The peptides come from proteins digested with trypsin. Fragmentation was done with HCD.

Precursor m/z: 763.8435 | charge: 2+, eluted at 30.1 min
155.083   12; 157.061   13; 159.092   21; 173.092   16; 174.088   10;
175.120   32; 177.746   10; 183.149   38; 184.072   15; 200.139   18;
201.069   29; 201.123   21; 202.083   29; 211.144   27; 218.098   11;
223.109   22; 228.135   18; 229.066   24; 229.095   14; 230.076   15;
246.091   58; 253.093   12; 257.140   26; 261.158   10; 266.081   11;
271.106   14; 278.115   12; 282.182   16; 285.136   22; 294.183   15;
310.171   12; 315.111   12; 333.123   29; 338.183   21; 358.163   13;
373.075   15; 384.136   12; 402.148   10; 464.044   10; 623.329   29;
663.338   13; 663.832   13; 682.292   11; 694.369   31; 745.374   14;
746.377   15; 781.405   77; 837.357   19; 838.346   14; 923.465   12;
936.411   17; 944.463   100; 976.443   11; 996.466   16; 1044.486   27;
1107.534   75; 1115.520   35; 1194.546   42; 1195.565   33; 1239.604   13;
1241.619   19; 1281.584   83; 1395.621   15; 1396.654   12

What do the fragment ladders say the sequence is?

The precursor m/z of 763.8435 at charge 2+ translates to a neutral mass of 1525.672 Da.

In the y series, reading runs from the C-terminus and begins at water plus a proton (19.018):
y1 175.120: +156.102 = R
y2 338.183: +163.063 = Y
y4 623.329: +285.146 = perhaps E + R, or V + W (order unknown)
y5 694.369: +71.040 = A
y6 781.405: +87.036 = S
y7 944.463: +163.058 = Y
y8 1107.534: +163.071 = Y
y9 1194.546: +87.012 = S
y10 1281.584: +87.038 = S
y11 1395.621: +114.037 = N
Spacing between the final y ion and MH+: 131.06 = M

b series, N-terminal residue first, counted from a proton (1.007):
b2 246.091: +245.084 = perhaps M + N (order unknown)
b3 333.123: +87.032 = S

What the steps support is MNSSYYSA<gap 285.146>YR; they leave the rest open.

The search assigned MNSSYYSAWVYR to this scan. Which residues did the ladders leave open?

The gap of 285.146 is WV, calculated 285.148.
The whole peptide comes to 1525.666 Da, against 1525.672 measured.

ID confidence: secure, 99%
Ions assigned: {"imm W": 159.09, "int. NS-28": 174.09, "y1": 175.12, "int. NS-18": 184.07, "int. NS": 202.08, "a2": 218.10, "b2-17": 229.07, "b2": 246.09, "b3-18": 315.11, "b3": 333.12, "y2": 338.18, "b4-18": 402.15, "y4": 623.33, "y5": 694.37, "y6": 781.41, "y7": 944.46, "y8": 1107.53, "y9": 1194.55, "y10": 1281.58, "y11": 1395.62}